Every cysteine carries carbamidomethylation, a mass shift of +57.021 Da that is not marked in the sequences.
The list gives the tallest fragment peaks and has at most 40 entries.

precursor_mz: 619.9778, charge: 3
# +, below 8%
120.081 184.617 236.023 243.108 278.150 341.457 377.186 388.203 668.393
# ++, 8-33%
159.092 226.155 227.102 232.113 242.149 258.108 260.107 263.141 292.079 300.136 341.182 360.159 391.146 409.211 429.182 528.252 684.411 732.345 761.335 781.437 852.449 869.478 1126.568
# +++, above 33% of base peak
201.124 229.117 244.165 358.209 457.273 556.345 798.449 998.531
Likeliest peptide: DLMCVLQEANQVVNPK 99%
Formula: C78H132N22O26S2; Error: -0.5 ppm; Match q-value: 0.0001
Matched peaks:
a2: 201.124
y2-H2O: 226.155
b2: 229.117
internal-CV-CO: 232.113
internal-LQ: 242.149
internal-NQ: 243.108
y2: 244.165
internal-QE: 258.108
internal-CV: 260.107
internal-MC: 292.079
y3-NH3: 341.182
y3: 358.209
b3: 360.159
internal-MCV: 391.146
y4: 457.273
y5: 556.345
y6: 684.411
b6: 732.345
y7: 798.449
y8-NH3: 852.449
y8: 869.478
y9: 998.531
y10: 1126.568

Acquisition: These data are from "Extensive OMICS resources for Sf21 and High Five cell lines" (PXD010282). The study's record names Spodoptera frugiperda and Trichoplusia ni. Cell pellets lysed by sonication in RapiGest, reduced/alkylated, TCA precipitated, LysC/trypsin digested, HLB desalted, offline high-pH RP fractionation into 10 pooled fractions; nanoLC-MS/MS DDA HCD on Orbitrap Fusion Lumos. The sample: strain: High Five; material: cells; extract: tryptic peptides, high pH reversed-phase prefractionated; method: MaxQuant Andromeda peak list, HCD FTMS. Proteolysis was carried out with trypsin. Fragment m/z values are singly charged equivalents where a charge could be assigned, and as recorded otherwise.